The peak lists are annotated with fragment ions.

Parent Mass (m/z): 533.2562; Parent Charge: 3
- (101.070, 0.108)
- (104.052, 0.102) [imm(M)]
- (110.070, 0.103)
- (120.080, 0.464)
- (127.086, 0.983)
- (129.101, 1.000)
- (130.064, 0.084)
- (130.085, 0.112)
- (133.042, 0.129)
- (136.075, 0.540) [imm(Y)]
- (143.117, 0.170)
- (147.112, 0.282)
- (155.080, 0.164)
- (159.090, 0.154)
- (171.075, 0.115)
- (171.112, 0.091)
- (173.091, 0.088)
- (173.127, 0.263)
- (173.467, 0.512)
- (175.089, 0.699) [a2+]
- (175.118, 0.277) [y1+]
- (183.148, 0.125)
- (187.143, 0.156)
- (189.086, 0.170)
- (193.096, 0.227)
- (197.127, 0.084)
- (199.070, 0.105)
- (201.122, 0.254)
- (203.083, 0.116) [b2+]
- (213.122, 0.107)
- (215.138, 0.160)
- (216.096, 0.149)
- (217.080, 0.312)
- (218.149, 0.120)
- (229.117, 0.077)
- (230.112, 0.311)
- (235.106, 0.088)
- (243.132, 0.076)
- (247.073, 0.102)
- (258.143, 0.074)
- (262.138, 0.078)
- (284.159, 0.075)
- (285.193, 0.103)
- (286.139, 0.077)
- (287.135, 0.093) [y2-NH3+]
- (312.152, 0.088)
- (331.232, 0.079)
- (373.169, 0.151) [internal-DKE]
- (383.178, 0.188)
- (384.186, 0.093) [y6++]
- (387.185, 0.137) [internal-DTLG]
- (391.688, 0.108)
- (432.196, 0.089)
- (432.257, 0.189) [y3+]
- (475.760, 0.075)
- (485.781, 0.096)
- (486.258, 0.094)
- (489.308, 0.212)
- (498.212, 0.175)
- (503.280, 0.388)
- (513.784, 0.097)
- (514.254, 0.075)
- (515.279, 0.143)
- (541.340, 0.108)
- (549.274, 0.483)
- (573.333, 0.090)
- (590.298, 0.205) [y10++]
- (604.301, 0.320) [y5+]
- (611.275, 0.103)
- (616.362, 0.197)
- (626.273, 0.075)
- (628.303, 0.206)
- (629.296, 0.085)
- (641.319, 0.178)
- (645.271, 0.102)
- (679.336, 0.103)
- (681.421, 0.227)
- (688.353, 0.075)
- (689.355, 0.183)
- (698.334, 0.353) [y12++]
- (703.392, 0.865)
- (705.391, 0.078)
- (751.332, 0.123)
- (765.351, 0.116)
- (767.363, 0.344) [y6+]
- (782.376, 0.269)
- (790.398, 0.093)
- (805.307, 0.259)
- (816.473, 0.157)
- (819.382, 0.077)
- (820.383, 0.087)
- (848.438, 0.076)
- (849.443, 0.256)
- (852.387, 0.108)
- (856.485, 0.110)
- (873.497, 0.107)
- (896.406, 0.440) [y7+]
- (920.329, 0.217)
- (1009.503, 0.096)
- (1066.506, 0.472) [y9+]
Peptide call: AMDTLGLEYGDKER (confidence 99%)
Modified residues: none | Theoretical neutral mass: 1596.7454 Da | Error: +0.9 ppm | Explained intensity: 23% | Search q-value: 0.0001 | Source protein: Guanine nucleotide-binding G(O) subunit alpha-like protein (ROHU_026336, A0A498MFQ9) | Protein positions: 87-100 | Species: Labeo rohita

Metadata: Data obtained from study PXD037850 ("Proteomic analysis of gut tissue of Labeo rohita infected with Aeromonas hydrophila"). Material from Labeo rohita was analysed. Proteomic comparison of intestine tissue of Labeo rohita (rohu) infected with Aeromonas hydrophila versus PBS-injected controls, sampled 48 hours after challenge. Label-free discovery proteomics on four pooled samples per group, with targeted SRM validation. Sample conditions: material: intestine tissue; treatment: vehicle (PBS injection); time: 48 hours post infection. Digestion enzyme: trypsin. Acquired on Orbitrap Fusion with HCD.